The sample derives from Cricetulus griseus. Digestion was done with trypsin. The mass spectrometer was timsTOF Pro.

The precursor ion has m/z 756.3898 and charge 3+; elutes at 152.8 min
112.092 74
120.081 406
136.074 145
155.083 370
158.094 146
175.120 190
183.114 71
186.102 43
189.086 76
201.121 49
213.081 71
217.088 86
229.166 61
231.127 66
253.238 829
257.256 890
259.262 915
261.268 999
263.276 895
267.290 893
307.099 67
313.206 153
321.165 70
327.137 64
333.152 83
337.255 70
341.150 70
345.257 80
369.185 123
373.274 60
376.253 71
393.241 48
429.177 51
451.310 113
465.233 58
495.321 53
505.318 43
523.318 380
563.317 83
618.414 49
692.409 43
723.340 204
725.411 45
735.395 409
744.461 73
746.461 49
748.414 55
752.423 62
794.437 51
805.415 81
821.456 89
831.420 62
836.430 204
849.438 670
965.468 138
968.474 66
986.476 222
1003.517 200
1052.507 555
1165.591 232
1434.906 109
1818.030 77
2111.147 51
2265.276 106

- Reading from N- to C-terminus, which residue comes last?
  R, arginine.

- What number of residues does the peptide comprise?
  18 residues in total.

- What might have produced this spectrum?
  (tmtpro)-AFPDNPGVLSELC(cam)STLSR
Confidence: very strong, 99%

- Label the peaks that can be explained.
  {"immonium F": 120.081, "y_1-NH3": 158.094, "y_1": 175.120, "b_1": 376.253, "a_2": 495.321, "b_2-H2O": 505.318, "b_2": 523.318, "y_5": 563.317, "y_6": 723.340, "b_4": 735.395, "b_5-H2O": 831.420, "y_7": 836.430, "b_5": 849.438, "y_8": 965.468, "b_7-NH3": 986.476, "b_7": 1003.517, "y_9": 1052.507, "y_10": 1165.591}

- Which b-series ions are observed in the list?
  b1, b2, b4, b5 and b7.

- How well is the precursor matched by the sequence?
  The computed m/z is 756.3936; the error is therefore -5.0 ppm.

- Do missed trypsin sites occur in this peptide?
  No missed sites.

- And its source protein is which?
  Mitochondrial coenzyme A transporter SLC25A42 (H671_1g1158, A0A061IRF0), residues 194 to 211; it is shared, with other genes numbering 2.